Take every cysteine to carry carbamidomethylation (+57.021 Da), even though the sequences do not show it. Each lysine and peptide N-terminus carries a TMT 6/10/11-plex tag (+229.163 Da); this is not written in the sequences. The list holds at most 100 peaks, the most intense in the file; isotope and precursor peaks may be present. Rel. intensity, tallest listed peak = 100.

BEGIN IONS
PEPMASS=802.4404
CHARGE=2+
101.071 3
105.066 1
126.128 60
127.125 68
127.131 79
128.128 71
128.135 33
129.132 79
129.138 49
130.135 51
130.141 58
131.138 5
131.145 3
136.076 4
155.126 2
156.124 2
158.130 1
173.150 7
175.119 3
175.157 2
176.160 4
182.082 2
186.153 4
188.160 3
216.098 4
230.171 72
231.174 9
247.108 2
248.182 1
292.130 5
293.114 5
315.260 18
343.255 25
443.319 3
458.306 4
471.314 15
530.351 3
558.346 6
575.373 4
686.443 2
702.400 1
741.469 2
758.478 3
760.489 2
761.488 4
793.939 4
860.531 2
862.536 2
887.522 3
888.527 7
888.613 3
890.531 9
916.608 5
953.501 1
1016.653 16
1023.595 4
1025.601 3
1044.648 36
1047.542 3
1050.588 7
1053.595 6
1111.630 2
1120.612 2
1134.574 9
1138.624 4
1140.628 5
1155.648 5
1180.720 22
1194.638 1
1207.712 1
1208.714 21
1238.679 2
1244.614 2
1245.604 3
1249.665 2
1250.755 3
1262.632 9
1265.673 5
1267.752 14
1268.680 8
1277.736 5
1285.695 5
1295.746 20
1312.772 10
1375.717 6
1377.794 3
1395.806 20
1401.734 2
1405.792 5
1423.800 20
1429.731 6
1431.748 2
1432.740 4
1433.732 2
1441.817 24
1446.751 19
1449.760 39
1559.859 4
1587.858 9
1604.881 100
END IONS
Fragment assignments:
  182.082 y1
  343.255 b1
  471.314 b2
  558.346 b3
  458.306 b4²⁺
  1044.648 b5
  1207.712 b6
  292.130 y2-H2O
  293.114 y2-NH3
  315.260 a1
  443.319 a2
  530.351 a3
  1016.653 a5
  101.071 imm. Q
  136.076 imm. Y
  230.171 cleaved tag
  126.128 tag reporter
  127.125 tag reporter
  127.131 tag reporter
  128.128 tag reporter
  128.135 tag reporter
  129.132 tag reporter
  129.138 tag reporter
  130.135 tag reporter
  130.141 tag reporter
  131.138 tag reporter
  131.145 tag reporter
  231.174 cleaved tag isotope
Ranking: {"LQSKEYSQY": "99%"}
PTMs: only the fixed ones
Precursor error: +0.2 ppm
Bonds covered: 7 of 8
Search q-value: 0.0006
Species: Homo sapiens
Precursor neutral mass: 1602.866 Da
Order taken from the database: S7-Q8

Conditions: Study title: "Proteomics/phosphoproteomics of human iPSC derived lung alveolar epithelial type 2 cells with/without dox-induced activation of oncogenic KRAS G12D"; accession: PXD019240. The biological source of the sample is Homo sapiens. Cleavage enzyme: trypsin. The mass spectrometer used for acquisition was Q Exactive HF-X. Processing: isotope clusters collapsed and converted to charge 1; other peaks left as measured.